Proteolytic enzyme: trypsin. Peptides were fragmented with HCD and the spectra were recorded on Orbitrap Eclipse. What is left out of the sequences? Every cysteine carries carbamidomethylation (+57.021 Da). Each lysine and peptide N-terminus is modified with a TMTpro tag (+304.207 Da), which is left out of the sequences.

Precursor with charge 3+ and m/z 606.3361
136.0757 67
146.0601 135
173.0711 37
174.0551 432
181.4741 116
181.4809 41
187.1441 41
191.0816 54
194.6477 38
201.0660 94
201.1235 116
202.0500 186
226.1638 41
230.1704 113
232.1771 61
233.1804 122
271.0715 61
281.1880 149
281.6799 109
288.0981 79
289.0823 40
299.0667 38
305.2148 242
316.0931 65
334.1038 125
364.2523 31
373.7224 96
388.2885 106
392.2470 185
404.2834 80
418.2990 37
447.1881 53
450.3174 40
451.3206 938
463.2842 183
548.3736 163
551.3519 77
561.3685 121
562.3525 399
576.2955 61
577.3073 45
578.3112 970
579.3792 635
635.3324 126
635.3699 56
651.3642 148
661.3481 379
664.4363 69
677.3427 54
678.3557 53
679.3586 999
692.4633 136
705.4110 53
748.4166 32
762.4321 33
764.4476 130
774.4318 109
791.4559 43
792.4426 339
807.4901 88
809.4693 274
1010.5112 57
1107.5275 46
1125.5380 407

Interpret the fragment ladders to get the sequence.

The precursor m/z of 606.3361 at charge 3+ translates to a neutral mass of 1815.986 Da.

y-ion ladder, read starting at the C-terminus, from H2O plus a proton (19.018):
y1 451.3206: +432.3028 = K(+304.21)
y2 579.3792: +128.0586 = Q
y3 692.4633: +113.0841 = L/I
y4 807.4901: +115.0268 = D
Delta (MH+ - last y): 1009.50 = an unassigned stretch

b ladder as read from the N-terminus, with a proton (1.007) as the base:
b1 392.2470: +391.2397 = S with the terminal +304.21
b2 463.2842: +71.0372 = A
b3 578.3112: +115.0270 = D
b4 679.3586: +101.0474 = T
b5 792.4426: +113.0840 = L/I
b? 1010.5112: +218.0686 = a gap that could be A + M(+15.99), or M + S
b? 1125.5380: +115.0268 = D
The last b ion falls 673.45 short of MH+ minus water, which corresponds to an unassigned stretch

The steps fix SADTL<218.0686>DLQK, where a mass stands for residues that they leave open. Read L as L or I.

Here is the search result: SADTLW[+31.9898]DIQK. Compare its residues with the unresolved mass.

218.0686: W[+31.9898], 218.069 by calculation
Whole peptide: calculated 1815.986 Da, measured 1815.986.

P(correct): 90%
Ions assigned: y1^2 (226.1638) | y2-NH3^2 (281.6799) | tag ion (305.2148) | int W[+31.9898]D (334.1038) | a1 (364.2523) | b1 (392.2470) | int LW[+31.9898]D (447.1881) | y1 (451.3206) | b2 (463.2842) | y2-H2O (561.3685) | y2-NH3 (562.3525) | b3 (578.3112) | y2 (579.3792) | a4 (651.3642) | b4-H2O (661.3481) | b4 (679.3586) | y3 (692.4633) | a5 (764.4476) | b5-H2O (774.4318) | b5 (792.4426) | y4 (807.4901) | b6 (1010.5112) | b7-H2O (1107.5275) | b7 (1125.5380)